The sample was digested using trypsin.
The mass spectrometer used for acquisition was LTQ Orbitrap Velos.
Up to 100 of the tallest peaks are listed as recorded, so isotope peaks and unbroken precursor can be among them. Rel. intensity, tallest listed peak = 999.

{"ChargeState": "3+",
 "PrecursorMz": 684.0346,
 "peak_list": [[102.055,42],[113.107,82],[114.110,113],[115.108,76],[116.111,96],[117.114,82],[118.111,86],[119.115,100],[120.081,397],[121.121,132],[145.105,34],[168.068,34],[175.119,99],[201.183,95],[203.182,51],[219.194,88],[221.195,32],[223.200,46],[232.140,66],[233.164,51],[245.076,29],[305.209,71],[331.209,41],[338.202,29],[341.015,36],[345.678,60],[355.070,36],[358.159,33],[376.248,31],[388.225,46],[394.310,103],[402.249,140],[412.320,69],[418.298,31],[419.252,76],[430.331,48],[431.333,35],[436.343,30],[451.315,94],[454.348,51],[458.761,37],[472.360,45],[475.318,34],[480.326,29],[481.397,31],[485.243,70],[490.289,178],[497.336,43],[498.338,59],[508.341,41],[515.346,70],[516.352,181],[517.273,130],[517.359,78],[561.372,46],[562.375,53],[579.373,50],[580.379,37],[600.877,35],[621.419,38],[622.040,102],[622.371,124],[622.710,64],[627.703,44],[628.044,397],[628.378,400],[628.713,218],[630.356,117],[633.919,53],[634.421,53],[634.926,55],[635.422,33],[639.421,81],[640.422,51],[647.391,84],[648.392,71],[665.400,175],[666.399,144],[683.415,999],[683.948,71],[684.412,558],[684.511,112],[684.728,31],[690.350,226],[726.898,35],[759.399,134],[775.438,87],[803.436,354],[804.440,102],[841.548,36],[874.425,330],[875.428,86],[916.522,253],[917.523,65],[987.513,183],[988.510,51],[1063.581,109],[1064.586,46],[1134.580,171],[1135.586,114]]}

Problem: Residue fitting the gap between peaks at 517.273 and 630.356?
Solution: The observed gap, 113.083, agrees with the residue mass of leucine or isoleucine (L/I), 113.084.

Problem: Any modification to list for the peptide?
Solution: Reportable modification: yes; an iTRAQ 8-plex tag on the N-terminus.

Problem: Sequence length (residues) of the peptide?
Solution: 16 residues.

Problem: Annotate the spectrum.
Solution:
* 175.12 = y_1 +R
* 232.14 = y_2 +G
* 331.21 = y_3 +V
* 402.25 = y_4 +A
* 517.27 = y_5 +D
* 630.36 = y_6 +I
* 759.40 = y_7 +E
* 874.43 = y_8 +D
* 987.51 = y_9 +I
* 1134.58 = y_10 +F
* 419.25 = b_1 +[+304.2054]-N
* 490.29 = b_2 +A
* 690.35 = b_4 +PC
* 803.44 = b_5 +I
* 916.52 = b_6 +I
* 1063.58 = b_7 +F
* 775.44 = a_5
* 358.16 = internal IDE
* 102.06 = E immonium
* 113.11 = reporter
* 114.11 = reporter
* 115.11 = reporter
* 116.11 = reporter
* 117.11 = reporter
* 118.11 = reporter
* 119.12 = reporter
* 121.12 = reporter
* 804.44 = b_5 isotope
* 875.43 = y_8 isotope
* 917.52 = b_6 isotope
* 988.51 = y_9 isotope
* 1064.59 = b_7 isotope
* 1135.59 = y_10 isotope

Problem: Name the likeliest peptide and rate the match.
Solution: [+304.2054]-NAPCIIFIDEIDAVGR [0.99]

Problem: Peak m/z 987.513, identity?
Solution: The signal at m/z 987.513 is annotated y_9: the last 9 residues (IDEIDAVGR), charge 1+.

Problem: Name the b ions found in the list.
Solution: b1, b2, b4, b5, b6 and b7.

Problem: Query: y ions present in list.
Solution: y1, y2, y3, y4, y5, y6, y7, y8, y9 and y10.

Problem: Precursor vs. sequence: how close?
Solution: Theoretical m/z 684.0363; mass error -2.5 ppm.